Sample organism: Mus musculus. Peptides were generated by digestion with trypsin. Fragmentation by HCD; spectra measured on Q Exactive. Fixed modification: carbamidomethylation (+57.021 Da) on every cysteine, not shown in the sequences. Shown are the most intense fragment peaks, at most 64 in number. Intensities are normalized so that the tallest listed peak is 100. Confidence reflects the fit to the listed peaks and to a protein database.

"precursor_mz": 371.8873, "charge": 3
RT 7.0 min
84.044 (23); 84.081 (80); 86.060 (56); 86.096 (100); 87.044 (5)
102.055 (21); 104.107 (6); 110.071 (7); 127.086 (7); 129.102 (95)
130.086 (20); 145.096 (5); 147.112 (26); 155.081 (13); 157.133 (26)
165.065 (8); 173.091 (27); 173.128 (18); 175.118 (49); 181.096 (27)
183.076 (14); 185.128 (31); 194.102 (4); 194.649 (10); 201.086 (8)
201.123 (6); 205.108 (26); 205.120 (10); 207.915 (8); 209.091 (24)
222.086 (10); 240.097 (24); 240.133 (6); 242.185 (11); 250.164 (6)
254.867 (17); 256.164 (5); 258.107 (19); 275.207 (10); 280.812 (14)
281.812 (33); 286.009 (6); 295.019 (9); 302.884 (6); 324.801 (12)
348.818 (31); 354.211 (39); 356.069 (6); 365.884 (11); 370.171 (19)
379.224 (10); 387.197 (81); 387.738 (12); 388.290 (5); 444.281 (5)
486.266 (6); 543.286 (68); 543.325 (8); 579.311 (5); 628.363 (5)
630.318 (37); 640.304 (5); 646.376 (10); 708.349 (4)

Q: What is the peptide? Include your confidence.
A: EPIKEELKK [0.99]

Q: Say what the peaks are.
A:
84.044 immonium E-18
84.081 immonium K-17
86.096 immonium L/I
102.055 a1
129.102 y1-18
130.086 y1-17
147.112 y1
194.649 y3^2
209.091 b2-18
250.164 y4-18^2
275.207 y2
365.884 parent-18^3
379.224 y6-17^2
387.738 y6^2
388.290 y3
444.281 y7^2
579.311 b5-18
628.363 y5-18
646.376 y5
708.349 b6-18

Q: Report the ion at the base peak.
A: The ion immonium L/I gives the peak at m/z 86.096; it corresponds to the immonium ion of leucine or isoleucine.

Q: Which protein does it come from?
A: Junctin (junctin, Q9EQ68), residues 16 to 24; it is shared, with other genes numbering 1.